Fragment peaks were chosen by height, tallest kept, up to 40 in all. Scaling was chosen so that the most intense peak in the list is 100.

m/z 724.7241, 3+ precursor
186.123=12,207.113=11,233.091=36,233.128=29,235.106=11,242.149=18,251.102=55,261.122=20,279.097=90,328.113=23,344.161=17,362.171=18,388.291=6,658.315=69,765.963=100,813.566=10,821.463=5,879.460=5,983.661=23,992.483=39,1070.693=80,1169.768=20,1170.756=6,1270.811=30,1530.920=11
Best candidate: YDFSEPYTVSGIQALILKK, fairly confident
Modifications: none | Theoretical neutral mass: 2171.1514 Da | From protein: Periplasmic cystine-binding protein (fliY, Q88RA6) | Location: 115-133 | Protein's organism: Pseudomonas putida | Observed mass: 2171.150 Da | Order taken from the database: Y1-D2, F3-E5, P6-Y7, G11-I12, Q13-I16, L17-K19
Peak labels: {"388.291": "y3", "813.566": "y7", "983.661": "y9", "1070.693": "y10", "1169.768": "y11", "1270.811": "y12", "1530.920": "y14", "765.963": "y14^2", "279.097": "b2", "251.102": "a2", "207.113": "int(FS-CO)", "233.128": "int(PY-CO)", "235.106": "int(FS)", "242.149": "int(IQ)", "261.122": "int(PY)", "344.161": "int(PYT-H2O)", "362.171": "int(PYT)"}

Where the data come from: The sample is from Pseudomonas putida KT2440. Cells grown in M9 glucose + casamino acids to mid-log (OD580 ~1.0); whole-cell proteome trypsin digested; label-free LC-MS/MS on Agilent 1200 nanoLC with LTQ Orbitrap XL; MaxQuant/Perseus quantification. Sample conditions: strain: PaW85 (KT2440 isogenic); material: whole cells; genotype: wild type; medium: M9 glucose + casamino acids; time: mid-log phase. The proteins underwent trypsin digestion. Mass spectrometer used: LTQ Orbitrap XL.